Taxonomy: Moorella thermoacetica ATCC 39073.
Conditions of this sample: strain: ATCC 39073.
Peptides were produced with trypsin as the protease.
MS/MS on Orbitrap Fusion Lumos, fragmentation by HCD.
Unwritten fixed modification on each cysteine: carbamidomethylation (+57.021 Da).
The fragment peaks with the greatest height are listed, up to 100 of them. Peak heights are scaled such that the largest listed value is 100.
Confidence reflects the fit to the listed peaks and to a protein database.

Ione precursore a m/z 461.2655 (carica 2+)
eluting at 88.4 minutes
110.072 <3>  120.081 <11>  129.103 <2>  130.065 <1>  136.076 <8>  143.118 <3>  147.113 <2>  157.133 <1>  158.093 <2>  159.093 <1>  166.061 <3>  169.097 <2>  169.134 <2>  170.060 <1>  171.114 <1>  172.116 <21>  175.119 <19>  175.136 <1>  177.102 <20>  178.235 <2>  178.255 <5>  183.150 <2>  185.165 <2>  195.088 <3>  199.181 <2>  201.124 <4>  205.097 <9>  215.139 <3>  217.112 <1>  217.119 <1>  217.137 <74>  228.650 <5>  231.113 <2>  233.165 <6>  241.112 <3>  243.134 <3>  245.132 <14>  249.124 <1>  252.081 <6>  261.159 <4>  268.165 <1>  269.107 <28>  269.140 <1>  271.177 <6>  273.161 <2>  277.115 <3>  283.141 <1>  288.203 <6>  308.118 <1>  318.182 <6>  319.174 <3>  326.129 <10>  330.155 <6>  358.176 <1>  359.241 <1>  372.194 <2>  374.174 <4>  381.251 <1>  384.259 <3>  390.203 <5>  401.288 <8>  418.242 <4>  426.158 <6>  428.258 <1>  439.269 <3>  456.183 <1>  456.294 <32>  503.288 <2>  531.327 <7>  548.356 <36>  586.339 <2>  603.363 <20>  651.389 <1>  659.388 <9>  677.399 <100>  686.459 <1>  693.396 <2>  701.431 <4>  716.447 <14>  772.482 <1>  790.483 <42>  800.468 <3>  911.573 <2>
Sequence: MLEFLLR
Confidence: very high
Lower-ranked matches: none
Monoisotopic mass: 920.5154 Da | Backbone bonds with an ion: 6 of 6
Peak assignments: 120.081 immonium F, 158.093 y1-NH3, 175.119 y1, 215.139 int(LE-CO), 217.137 a2, 233.165 int(FL-CO), 243.134 int(LE), 245.132 b2, 261.159 int(FL), 271.177 y2-NH3, 288.203 y2, 372.194 int(LEF-H2O), 374.174 b3, 384.259 y3-NH3, 390.203 int(LEF), 401.288 y3, 503.288 int(LEFL), 531.327 y4-NH3, 548.356 y4, 659.388 y5-H2O, 677.399 y5, 790.483 y6
Another precursor seems to contribute: GFLFPALR, charge 2, m/z 460.77; its peaks: 205.097 b2, 318.182 b3, 359.241 y3, 456.294 y4, 603.363 y5, 716.447 y6